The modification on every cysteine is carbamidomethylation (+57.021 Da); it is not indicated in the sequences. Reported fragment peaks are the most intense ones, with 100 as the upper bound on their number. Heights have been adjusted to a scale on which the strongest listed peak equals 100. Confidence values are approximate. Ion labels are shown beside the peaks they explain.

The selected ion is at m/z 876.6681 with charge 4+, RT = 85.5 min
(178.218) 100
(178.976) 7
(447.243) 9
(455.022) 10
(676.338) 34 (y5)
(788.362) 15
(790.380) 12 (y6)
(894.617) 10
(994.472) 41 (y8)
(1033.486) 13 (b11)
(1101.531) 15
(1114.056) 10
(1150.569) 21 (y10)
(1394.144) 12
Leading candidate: GKGEDSTLASSMGEATNSK[GG]FLQGVGFNPFQER (confidence 45%) / GK[GG]GEDSTLASSMGEATNSKFLQGVGFNPFQER (confidence 15%)
Neutral mass: 3502.643 Da

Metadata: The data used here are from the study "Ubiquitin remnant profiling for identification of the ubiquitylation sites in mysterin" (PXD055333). Organism: Homo sapiens. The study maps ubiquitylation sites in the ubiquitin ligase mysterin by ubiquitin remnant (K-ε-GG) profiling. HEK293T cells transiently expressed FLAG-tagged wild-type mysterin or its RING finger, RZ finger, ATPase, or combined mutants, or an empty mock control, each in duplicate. Recorded for this sample: strain: HEK293T; material: cells; genotype: mysterin ATPase mutant (K2426A/K2775A) overexpression; extract: K-ε-GG ubiquitin remnant peptide enrichment. The digestion used trypsin. Spectra from Orbitrap Fusion Lumos, fragmentation method HCD.